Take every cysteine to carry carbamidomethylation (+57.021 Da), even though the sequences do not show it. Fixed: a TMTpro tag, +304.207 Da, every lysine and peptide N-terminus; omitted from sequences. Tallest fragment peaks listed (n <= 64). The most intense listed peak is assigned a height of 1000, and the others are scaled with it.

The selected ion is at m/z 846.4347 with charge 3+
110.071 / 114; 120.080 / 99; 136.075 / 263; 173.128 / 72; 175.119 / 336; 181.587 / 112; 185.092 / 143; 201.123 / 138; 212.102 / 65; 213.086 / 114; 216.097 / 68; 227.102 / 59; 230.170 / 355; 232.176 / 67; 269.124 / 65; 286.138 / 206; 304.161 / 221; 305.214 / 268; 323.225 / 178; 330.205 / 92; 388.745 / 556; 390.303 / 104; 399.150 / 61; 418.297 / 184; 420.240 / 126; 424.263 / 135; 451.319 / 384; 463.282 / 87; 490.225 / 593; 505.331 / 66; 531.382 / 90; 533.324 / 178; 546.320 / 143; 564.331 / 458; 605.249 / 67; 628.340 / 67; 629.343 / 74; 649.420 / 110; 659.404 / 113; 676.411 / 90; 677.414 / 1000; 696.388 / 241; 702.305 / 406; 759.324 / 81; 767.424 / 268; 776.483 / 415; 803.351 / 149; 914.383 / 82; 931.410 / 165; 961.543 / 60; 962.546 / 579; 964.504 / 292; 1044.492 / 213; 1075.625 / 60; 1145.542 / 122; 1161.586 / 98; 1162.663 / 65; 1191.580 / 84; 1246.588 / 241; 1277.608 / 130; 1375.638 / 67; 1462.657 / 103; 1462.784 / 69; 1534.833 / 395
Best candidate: SATIVADLSETTIQTPDGEER (prob. 99%)
Chemical formula: C100[13C]7H178N26[15N]2O42 | Precursor error: -0.2 ppm | Intensity explained: 56% | Backbone bonds with an ion: 17 of 20 | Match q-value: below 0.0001
Assignments:
110.071 / 114 "unknown"; 120.080 / 99 "unknown"; 136.075 / 263 "unknown"; 173.128 / 72 "int LS-CO"; 175.119 / 336 "y1"; 181.587 / 112 "unknown"; 185.092 / 143 "int PD-CO"; 201.123 / 138 "int LS"; 212.102 / 65 "unknown"; 213.086 / 114 "int PD"; 216.097 / 68 "unknown"; 227.102 / 59 "unknown"; 230.170 / 355 "unknown"; 232.176 / 67 "unknown"; 269.124 / 65 "unknown"; 286.138 / 206 "int VAD"; 304.161 / 221 "y2"; 305.214 / 268 "intact tag"; 323.225 / 178 "unknown"; 330.205 / 92 "unknown"; 388.745 / 556 "unknown"; 390.303 / 104 "unknown"; 399.150 / 61 "int PDGE"; 418.297 / 184 "unknown"; 420.240 / 126 "unknown"; 424.263 / 135 "unknown"; 451.319 / 384 "unknown"; 463.282 / 87 "b2"; 490.225 / 593 "y4"; 505.331 / 66 "unknown"; 531.382 / 90 "unknown"; 533.324 / 178 "unknown"; 546.320 / 143 "b3-H2O"; 564.331 / 458 "b3"; 605.249 / 67 "y5"; 628.340 / 67 "unknown"; 629.343 / 74 "unknown"; 649.420 / 110 "a4"; 659.404 / 113 "b4-H2O"; 676.411 / 90 "unknown"; 677.414 / 1000 "b4"; 696.388 / 241 "unknown"; 702.305 / 406 "y6"; 759.324 / 81 "unknown"; 767.424 / 268 "unknown"; 776.483 / 415 "b5"; 803.351 / 149 "y7"; 914.383 / 82 "y8-NH3"; 931.410 / 165 "y8"; 961.543 / 60 "unknown"; 962.546 / 579 "b7"; 964.504 / 292 "unknown"; 1044.492 / 213 "y9"; 1075.625 / 60 "b8"; 1145.542 / 122 "y10"; 1161.586 / 98 "unknown"; 1162.663 / 65 "b9"; 1191.580 / 84 "unknown"; 1246.588 / 241 "y11"; 1277.608 / 130 "unknown"; 1375.638 / 67 "y12"; 1462.657 / 103 "y13"; 1462.784 / 69 "unknown"; 1534.833 / 395 "unknown"

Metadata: In terms of species, the sample is from Mus musculus. Recorded for this sample: material: chondrocytes; extract: total protein (unenriched); fraction: 05. Enzymatic digestion was performed using trypsin. Spectra from Orbitrap Fusion Lumos.